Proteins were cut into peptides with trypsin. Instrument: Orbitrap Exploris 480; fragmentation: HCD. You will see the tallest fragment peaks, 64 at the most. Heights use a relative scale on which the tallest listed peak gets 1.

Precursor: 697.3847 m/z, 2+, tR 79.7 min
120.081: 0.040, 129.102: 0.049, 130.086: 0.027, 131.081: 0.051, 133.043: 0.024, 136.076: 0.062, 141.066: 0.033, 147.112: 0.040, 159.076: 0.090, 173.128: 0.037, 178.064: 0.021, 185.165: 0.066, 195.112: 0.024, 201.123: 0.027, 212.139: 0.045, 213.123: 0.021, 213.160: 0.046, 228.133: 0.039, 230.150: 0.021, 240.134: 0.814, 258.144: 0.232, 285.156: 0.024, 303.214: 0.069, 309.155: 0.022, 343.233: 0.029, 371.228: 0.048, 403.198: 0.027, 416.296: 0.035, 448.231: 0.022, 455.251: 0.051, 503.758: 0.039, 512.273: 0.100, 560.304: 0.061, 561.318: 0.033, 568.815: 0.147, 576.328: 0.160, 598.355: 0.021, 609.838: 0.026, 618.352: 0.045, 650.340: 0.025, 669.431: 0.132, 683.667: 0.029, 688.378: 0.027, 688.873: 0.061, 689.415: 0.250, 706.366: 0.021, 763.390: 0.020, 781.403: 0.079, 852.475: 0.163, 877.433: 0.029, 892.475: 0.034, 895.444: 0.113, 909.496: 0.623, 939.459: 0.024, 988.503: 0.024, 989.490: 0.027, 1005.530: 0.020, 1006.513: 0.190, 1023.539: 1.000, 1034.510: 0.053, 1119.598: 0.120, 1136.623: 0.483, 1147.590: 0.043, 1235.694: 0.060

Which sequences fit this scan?
GTVLNGYLC[Carbamidomethyl]LRK
Estimated probability: 0.99
Close rivals: n/a

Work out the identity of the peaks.
| m/z | ion |
|---|---|
| 147.112 | y1 |
| 303.214 | y2 |
| 416.296 | y3 |
| 576.328 | y4 |
| 689.415 | y5 |
| 852.475 | y6 |
| 909.496 | y7 |
| 455.251 | y7(2+) |
| 1023.539 | y8 |
| 512.273 | y8(2+) |
| 1136.623 | y9 |
| 568.815 | y9(2+) |
| 1235.694 | y10 |
| 618.352 | y10(2+) |
| 159.076 | b2 |
| 258.144 | b3 |
| 371.228 | b4 |
| 129.102 | y1-H2O |
| 130.086 | y1-NH3 |
| 892.475 | y7-NH3 |
| 1006.513 | y8-NH3 |
| 503.758 | y8-NH3(2+) |
| 1119.598 | y9-NH3 |
| 560.304 | y9-NH3(2+) |
| 609.838 | y10-NH3(2+) |
| 141.066 | b2-H2O |
| 240.134 | b3-H2O |
| 131.081 | a2 |
| 230.150 | a3 |
| 343.233 | a4 |
| 688.378 | p-H2O(2+) |
| 688.873 | p-NH3(2+) |
| 173.128 | internal TV-CO |
| 185.165 | internal VL-CO |
| 201.123 | internal TV |
| 213.160 | internal VL |
| 228.133 | internal LN |
| 285.156 | internal LNG |
| 133.043 | immonium C(cam) |
| 136.076 | immonium Y |

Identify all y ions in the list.
y1, y2, y3, y4, y5, y6, y7, y8, y9 and y10.

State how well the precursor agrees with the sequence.
+0.1 ppm, based on a calculated m/z of 697.3847.